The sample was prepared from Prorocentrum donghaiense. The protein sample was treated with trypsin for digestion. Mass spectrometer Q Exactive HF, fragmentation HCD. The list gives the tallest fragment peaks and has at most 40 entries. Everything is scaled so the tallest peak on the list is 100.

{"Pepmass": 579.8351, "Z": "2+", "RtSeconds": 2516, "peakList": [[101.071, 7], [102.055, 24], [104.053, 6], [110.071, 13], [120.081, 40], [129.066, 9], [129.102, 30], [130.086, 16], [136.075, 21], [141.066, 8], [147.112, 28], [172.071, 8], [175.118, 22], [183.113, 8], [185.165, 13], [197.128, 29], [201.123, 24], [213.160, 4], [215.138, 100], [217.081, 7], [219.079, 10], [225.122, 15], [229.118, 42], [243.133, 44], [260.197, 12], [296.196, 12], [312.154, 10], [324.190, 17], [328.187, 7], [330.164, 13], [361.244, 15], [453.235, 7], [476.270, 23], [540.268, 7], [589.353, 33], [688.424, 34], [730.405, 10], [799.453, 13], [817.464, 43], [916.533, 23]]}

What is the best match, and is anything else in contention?
1. ELVEVIDTLK	0.99

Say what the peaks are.
y1 at 147.112, y2 at 260.197, y3 at 361.244, y4 at 476.270, y5 at 589.353, y6 at 688.424, y7 at 817.464, y8 at 916.533, b2 at 243.133, y1-H2O at 129.102, y1-NH3 at 130.086, y7-H2O at 799.453, b2-H2O at 225.122, b3-H2O at 324.190, b4-H2O at 453.235, a1 at 102.055, a2 at 215.138, internal LV-CO at 185.165, internal VE-CO at 201.123, internal LV at 213.160, internal DT at 217.081, internal VE at 229.118, internal IDT-H2O at 312.154, internal VEV at 328.187, internal IDT at 330.164

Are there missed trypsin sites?
No missed sites.

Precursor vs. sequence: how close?
The calculated value is m/z 579.8345, and the resulting error is +1.1 ppm.

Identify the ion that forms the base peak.
Ion: a2. m/z: 215.138. Corresponds to the first 2 residues (EL), charge 1+, minus CO.

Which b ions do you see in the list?
b2.